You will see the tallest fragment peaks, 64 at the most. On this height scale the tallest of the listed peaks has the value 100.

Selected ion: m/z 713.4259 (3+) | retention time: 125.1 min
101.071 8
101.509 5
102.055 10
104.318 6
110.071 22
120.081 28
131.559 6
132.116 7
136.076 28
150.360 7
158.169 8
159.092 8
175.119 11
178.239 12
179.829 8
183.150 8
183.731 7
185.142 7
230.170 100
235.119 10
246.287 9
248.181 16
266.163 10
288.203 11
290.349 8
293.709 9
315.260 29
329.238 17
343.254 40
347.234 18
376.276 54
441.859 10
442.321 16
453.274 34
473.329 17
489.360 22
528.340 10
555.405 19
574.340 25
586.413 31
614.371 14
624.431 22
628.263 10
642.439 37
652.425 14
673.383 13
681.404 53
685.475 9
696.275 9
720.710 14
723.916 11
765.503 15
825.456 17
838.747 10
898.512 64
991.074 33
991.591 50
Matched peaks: 376.276 y1 +K[+229.1629] | 489.360 y2 +L | 652.425 y3 +Y | 765.503 y4 +L | 898.512 y13^2 | 343.254 b1 +[+229.1629]-L | 347.234 b4^2 +PPR | 453.274 b6^2 +PD | 574.340 b8^2 +LE | 825.456 b12^2 | 315.260 a1 | 102.055 imm(E) | 136.076 imm(Y) | 230.170 cleaved tag
Candidates, best first: {"[+229.1629]-LPPRPDLEPELYLK[+229.1629]": "confident"}
Formula: C95[13C]8H166N20[15N]2O26
Calculated monoisotopic mass: 2137.2553 Da
Precursor error: +0.3 ppm
Bonds covered: 8 of 13
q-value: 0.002
From protein: Ig-like domain-containing protein (TAPBP, A0ABI8ACS0)
Protein positions: 54-67
Precursor neutral mass: 2137.256 Da

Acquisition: Biological source: Felis catus. Experimental condition: material: kidney medulla. The protease here was trypsin. Mass spectrometer: Orbitrap Fusion Lumos.